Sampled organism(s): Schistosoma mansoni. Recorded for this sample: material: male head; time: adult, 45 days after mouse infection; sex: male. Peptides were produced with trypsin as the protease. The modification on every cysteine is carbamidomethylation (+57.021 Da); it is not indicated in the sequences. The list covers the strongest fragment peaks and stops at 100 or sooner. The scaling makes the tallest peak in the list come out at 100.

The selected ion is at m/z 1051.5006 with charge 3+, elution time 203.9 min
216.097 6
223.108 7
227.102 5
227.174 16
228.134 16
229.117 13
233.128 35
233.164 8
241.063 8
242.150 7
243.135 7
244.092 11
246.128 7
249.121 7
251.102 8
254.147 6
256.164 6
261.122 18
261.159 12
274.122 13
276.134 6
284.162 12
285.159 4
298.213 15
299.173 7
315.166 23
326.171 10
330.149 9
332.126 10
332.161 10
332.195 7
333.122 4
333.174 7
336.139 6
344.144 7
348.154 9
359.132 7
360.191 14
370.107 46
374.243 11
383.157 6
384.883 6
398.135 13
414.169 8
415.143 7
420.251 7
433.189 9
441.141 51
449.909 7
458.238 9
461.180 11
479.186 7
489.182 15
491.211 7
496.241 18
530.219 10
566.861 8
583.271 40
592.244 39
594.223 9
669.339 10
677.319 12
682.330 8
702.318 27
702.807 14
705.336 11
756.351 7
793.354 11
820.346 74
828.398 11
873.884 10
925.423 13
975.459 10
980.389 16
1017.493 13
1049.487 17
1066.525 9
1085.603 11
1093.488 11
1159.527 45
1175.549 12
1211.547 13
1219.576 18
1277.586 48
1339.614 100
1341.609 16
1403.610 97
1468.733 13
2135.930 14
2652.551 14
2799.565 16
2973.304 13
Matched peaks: 298.213 [b3] | 315.166 [y3-H2O] | 326.171 [int(LDP)] | 330.149 [int(PTM)] | 332.126 [int(PM[Oxidation]S)] | 333.174 [y3] | 344.144 [int(DLD)] | 360.191 [int(PYV)] | 458.238 [b4] | 491.211 [int(FDLD)] | 496.241 [y4] | 583.271 [y5] | 592.244 [int(PTMFD)] | 594.223 [int(PM[Oxidation]SFD)] | 682.330 [y6] | 702.318 [y12(2+)] | 925.423 [y8] | 1049.487 [b9] | 1159.527 [y10] | 1277.586 [b11] | 1339.614 [y23-NH3(2+)] | 1403.610 [y12]
Interpretation: ALLCPTMFDLDPYVIPM[Oxidation]SFDQVSYEGK, probability 0.90
Molecular formula: C143H214N30O44S3; Theoretical neutral mass: 3151.4592 Da; Error: +6.6 ppm; Backbone bonds with an ion: 11 of 26; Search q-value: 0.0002; Neutral mass: 3151.480 Da; Residues whose order the peaks leave open: A1-L3, P5-D9, L10-D11, P12-I15, P16-M17, S18-F19, D20-Q21, E25-K27